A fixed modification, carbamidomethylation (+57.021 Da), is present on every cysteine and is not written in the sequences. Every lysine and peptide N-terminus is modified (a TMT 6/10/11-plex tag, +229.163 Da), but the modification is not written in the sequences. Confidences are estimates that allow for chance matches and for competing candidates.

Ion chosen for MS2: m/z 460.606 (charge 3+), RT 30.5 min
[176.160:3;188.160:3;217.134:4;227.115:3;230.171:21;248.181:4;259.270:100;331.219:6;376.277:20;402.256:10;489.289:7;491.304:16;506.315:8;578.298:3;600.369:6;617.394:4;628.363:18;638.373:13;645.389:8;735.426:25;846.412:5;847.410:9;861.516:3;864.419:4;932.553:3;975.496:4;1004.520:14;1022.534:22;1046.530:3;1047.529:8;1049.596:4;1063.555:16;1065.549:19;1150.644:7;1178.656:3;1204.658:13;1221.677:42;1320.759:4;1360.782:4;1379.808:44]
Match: TASRPFDK 99%
Modified residues: only the fixed ones; Elemental formula: C56[13C]8H104N14[15N]2O17; Protein match: 3-oxoacyl-[acyl-carrier-protein] synthase 2 (fabF, O34340); Location: 217-224; Protein's organism: Bacillus subtilis; Stretches of unproven order: none
Annotation:
mz,ion
376.28,y1
491.30,y2
638.37,y3
735.43,y4
1049.60,y7
331.22,b1
402.26,b2
489.29,b3
645.39,b4
628.36,b4-NH3
617.39,a4
1379.81,precursor
230.17,intact tag

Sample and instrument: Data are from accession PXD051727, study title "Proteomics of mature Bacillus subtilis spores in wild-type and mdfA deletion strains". The origin of the sample is Bacillus subtilis PY79. Sample details: strain: PY79; material: mature spores; extract: high pH reversed-phase peptide fraction; fraction: 6. Digested with trypsin. Measurements were performed with Orbitrap Fusion as the instrument.